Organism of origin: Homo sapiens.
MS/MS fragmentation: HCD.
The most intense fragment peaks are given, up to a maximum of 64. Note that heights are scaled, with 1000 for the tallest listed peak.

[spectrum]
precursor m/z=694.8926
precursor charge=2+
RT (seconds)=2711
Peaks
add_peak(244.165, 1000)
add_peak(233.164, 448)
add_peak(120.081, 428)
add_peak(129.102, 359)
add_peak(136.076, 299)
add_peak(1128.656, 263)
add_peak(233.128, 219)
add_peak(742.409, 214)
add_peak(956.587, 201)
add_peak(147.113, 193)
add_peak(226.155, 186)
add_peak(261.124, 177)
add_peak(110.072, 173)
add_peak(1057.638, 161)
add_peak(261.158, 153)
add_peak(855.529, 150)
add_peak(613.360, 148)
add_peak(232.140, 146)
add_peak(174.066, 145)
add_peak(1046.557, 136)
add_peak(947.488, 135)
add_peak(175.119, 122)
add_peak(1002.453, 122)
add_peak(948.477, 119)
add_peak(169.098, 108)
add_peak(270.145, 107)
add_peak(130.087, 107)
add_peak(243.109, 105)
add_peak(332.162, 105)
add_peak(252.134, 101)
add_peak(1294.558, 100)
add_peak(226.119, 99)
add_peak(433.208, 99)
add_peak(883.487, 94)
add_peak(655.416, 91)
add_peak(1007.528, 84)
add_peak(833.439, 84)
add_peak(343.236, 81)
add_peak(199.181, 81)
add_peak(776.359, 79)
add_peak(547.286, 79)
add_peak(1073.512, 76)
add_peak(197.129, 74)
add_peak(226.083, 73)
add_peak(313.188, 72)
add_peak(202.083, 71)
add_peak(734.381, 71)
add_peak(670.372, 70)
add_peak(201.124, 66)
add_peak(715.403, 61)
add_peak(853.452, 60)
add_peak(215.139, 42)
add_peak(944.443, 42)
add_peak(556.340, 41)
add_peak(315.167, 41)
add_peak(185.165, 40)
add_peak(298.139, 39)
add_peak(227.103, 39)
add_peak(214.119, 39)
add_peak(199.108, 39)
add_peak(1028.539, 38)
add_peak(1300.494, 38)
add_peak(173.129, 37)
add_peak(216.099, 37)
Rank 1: YPATTSLVNVVPK (99%)
Chemical formula: C64H105N15O19; Monoisotopic mass: 1387.7711 Da; Error: -0.3 ppm; Share of listed intensity explained: 59%; Bond coverage: 11 of 12; Protein: Cyclin-dependent kinase 5 (CDK5, Q00535); Residues: 242-254; Protein's organism: Homo sapiens; Observed mass: 1387.771 Da
Assignments: 147.11 is y1, 244.17 is y2, 343.24 is y3, 556.34 is y5, 655.42 is y6, 855.53 is y8, 956.59 is y9, 1057.64 is y10, 1128.66 is y11, 613.36 is y12++, 261.12 is b2, 332.16 is b3, 433.21 is b4, 734.38 is b7, 833.44 is b8, 947.49 is b9, 1046.56 is b10, 129.10 is y1-H2O, 130.09 is y1-NH3, 226.16 is y2-H2O, 243.11 is b2-H2O, 1028.54 is b10-H2O, 233.13 is a2, 169.10 is int(PA), 173.13 is int(SL-CO), 197.13 is int(VP), 201.12 is int(SL), 214.12 is int(VN), 252.13 is int(PAT-H2O), 270.15 is int(PAT), 313.19 is int(VNV), 136.08 is Imm-Y